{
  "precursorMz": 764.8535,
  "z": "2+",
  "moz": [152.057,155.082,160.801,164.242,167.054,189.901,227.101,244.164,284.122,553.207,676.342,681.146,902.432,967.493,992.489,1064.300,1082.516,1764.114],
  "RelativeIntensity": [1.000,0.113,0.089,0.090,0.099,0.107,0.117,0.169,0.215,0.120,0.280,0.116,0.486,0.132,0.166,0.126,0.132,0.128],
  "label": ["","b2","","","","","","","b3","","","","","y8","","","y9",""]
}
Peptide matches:
- GPEYDTLVDNFMK [probable]
Molecular formula: C68H101N15O23S
Mass error: +0.6 ppm
Cleavages seen: 4 of 12
Measured neutral mass: 1527.692 Da
Order not shown by the fragments: G1-P2, T6-K13

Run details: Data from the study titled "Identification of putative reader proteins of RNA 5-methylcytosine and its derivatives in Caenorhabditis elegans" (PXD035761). The sample was obtained from Caenorhabditis elegans. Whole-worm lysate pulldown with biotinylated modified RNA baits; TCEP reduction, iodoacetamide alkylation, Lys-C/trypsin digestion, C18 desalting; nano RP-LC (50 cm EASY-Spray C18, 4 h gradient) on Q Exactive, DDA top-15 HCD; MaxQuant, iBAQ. Sample conditions: material: whole worm lysate, RNA bait pulldown; time: gravid adult; medium: NGM plates with E. coli HB101. Cleaved with trypsin. Which instrument? Q Exactive. Charge deconvolution was applied to those fragments whose charge was readable.